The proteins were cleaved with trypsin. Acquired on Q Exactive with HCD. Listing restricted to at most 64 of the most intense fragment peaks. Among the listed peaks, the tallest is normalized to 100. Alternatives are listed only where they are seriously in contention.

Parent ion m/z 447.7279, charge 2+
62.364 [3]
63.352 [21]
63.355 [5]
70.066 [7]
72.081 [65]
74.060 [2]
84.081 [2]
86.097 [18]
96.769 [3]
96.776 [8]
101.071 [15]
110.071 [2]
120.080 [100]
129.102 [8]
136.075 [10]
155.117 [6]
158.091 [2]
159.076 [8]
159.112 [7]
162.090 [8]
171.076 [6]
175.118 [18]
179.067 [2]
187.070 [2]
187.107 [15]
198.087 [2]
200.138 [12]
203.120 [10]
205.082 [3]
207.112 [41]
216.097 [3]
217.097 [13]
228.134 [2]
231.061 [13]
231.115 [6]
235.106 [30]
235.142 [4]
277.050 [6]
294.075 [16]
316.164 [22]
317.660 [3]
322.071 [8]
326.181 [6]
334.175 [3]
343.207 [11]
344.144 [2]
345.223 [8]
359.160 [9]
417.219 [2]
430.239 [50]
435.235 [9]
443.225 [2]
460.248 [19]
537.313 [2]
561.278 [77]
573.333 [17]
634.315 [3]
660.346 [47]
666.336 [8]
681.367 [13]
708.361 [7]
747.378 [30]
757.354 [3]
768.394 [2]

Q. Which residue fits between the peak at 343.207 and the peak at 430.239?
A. The gap comes to 87.032. The residue that fits is serine (S), residue mass 87.032.

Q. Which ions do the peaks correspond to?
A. [(175.118, "y1 +R"), (343.207, "y3 +PA"), (430.239, "y4 +S"), (561.278, "y5 +M"), (660.346, "y6 +V"), (747.378, "y7 +S"), (235.106, "b2 +FS"), (334.175, "b3 +V"), (158.091, "y1-NH3"), (326.181, "y3-NH3"), (217.097, "b2-H2O"), (316.164, "b3-H2O"), (207.112, "a2"), (159.112, "int SV-CO"), (187.107, "int SV"), (203.120, "int VM-CO"), (231.115, "int VM"), (70.066, "immonium P"), (72.081, "immonium V"), (120.080, "immonium F")]

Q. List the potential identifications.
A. FSVMSPAR
ID confidence: 99%
Alternatives: none

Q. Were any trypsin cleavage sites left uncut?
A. No missed cleavages.

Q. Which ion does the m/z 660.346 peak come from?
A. The annotation at m/z 660.346 is y6, which stands for the last 6 residues (VMSPAR), charge 1+.